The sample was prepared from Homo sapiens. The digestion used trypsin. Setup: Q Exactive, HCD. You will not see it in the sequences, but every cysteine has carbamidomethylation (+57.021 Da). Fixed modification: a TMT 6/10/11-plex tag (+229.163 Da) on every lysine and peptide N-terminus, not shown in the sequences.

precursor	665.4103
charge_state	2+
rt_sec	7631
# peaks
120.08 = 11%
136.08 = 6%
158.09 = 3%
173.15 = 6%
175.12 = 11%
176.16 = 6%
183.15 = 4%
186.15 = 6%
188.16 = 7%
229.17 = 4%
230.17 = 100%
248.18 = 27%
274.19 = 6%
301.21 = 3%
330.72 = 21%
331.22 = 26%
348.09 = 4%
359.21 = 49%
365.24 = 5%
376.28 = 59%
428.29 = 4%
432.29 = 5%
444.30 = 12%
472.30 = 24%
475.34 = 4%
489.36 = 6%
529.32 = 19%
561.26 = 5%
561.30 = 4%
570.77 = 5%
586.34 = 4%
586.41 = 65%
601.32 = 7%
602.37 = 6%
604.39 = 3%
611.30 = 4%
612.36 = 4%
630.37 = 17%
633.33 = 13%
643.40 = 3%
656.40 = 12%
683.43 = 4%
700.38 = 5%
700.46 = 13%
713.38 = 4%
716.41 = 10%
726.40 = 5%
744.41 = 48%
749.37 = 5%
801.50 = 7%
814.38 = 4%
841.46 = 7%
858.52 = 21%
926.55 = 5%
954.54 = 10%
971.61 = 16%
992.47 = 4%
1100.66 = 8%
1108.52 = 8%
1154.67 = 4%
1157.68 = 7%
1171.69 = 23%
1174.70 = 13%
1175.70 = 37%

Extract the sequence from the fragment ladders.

The 2+ precursor at m/z 665.4103 corresponds to a neutral mass of 1328.806 Da.

The y-ion series, read from the C-terminus, with a start of 19.018 (water plus a proton):
y1 376.28: +357.26 = K(+229.16)
y2 489.36: +113.08 = L/I
y3 586.41: +97.05 = P
y4 700.46: +114.05 = N
y5 801.50: +101.04 = T
y6 858.52: +57.02 = G
y7 971.61: +113.09 = L/I
Mass difference, last y ion to MH+: 358.20 = E with the terminal +229.16

b ions read from the N-terminal end; the starting point is a proton (1.007):
b1 359.21: +358.20 = E with the terminal +229.16
b2 472.30: +113.09 = L/I
b3 529.32: +57.02 = G
b4 630.37: +101.05 = T
b5 744.41: +114.04 = N
b6 841.46: +97.05 = P
b7 954.54: +113.08 = L/I
Spacing between the final b ion and MH+ minus water: 357.26 = K(+229.16)

Answer: the peptide is ELGTNPLK, with calculated mass 1328.807 Da. The mass differences alone cannot distinguish L from I.

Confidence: 99%
Annotation:
* 230.17 = whole tag
* 586.41 = y3+
* 376.28 = y1+
* 359.21 = b1+
* 744.41 = b5+
* 331.22 = a1+
* 472.30 = b2+
* 858.52 = y6+
* 529.32 = b3+
* 630.37 = b4+
* 971.61 = y7+
* 700.46 = y4+
* 656.40 = precursor-H2O++
* 444.30 = a2+
* 716.41 = a5+
* 954.54 = b7+
* 841.46 = b6+
* 801.50 = y5+
* 489.36 = y2+
* 602.37 = a4+
* 726.40 = b5-H2O+
* 926.55 = a7+
* 683.43 = y4-NH3+
* 612.36 = b4-H2O+